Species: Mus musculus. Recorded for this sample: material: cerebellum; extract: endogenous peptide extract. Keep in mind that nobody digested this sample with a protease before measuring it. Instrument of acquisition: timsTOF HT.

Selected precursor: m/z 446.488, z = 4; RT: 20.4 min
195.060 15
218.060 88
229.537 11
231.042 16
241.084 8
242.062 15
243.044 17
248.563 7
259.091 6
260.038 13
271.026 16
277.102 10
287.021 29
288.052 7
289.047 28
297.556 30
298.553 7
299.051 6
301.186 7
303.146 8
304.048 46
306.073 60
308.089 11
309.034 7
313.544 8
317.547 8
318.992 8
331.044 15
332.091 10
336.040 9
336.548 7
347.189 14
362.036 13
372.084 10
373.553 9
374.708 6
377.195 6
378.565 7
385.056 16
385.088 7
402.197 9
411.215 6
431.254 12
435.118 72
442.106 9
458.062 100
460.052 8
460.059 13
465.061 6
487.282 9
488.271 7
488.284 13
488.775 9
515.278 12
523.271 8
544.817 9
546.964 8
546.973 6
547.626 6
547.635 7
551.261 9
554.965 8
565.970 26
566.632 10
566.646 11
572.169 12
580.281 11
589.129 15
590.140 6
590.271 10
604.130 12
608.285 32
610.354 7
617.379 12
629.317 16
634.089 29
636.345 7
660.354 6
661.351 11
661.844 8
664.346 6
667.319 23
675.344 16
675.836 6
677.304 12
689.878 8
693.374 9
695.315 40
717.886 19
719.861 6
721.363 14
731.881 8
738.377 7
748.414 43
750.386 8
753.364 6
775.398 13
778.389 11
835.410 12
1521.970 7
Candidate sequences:
  SGYRGSSLNIMRNLSK: secure
Modifications: none
Chemical formula: C74H127N25O24S
Calculated mass: 1781.9207 Da
Explained intensity: 19%
Cleavages seen: 11 of 15
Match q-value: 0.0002
Protein: Ketosamine-3-kinase (Fn3krp, Q8K274)
Position in protein: 294-309
Measured neutral mass: 1781.923 Da
Peak assignments:
* 374.708 = y6 2+
* 431.254 = y7 2+
* 488.271 = y8 2+
* 488.775 = y8 2+ M+1
* 544.817 = y9 2+
* 546.964 = y14 3+
* 565.970 = y15 3+
* 580.281 = a6
* 590.271 = b6-H2O
* 608.285 = b6
* 617.379 = y5
* 660.354 = y12 2+
* 661.844 = b12 2+
* 667.319 = a7
* 677.304 = b7-H2O
* 695.315 = b7
* 748.414 = y6
* 775.398 = b14 2+